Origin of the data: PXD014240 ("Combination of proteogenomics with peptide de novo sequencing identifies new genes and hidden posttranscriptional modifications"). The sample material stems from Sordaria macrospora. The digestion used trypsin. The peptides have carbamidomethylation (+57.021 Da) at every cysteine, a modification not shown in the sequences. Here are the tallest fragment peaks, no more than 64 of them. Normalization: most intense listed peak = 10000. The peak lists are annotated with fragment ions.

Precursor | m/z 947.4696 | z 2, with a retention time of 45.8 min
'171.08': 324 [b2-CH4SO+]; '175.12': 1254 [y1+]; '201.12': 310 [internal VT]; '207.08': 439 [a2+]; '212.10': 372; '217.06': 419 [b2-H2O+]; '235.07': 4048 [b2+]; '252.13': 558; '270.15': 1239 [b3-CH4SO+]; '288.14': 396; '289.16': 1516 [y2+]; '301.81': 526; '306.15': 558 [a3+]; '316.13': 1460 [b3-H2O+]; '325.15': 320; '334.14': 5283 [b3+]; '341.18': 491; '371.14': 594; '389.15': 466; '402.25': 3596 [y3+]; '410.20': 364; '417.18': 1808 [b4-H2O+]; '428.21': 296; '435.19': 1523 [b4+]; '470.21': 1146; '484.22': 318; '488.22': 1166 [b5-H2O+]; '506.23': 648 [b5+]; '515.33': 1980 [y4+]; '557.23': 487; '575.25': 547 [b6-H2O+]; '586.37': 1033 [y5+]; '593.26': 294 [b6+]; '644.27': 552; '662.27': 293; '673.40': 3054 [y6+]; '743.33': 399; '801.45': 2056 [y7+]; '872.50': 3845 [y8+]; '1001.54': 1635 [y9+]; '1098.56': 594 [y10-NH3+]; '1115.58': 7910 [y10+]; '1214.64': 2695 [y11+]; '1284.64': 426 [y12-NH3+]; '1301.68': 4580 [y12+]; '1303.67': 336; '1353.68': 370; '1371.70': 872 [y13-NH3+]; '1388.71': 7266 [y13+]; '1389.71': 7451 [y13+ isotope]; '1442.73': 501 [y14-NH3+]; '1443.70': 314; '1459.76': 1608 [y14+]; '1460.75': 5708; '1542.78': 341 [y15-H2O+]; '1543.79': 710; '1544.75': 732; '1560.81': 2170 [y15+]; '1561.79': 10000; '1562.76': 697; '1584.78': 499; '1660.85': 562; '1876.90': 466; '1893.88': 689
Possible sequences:
#1 M(ox)SVTASSVNEAQSAILNR (0.99)
PTMs: oxidation on M1; Monoisotopic mass: 1892.9262 Da; Intensity explained: 73%; Backbone bonds with an ion: 16 of 17; Observed mass: 1892.925 Da; Residues the ladder does not order: M1-S2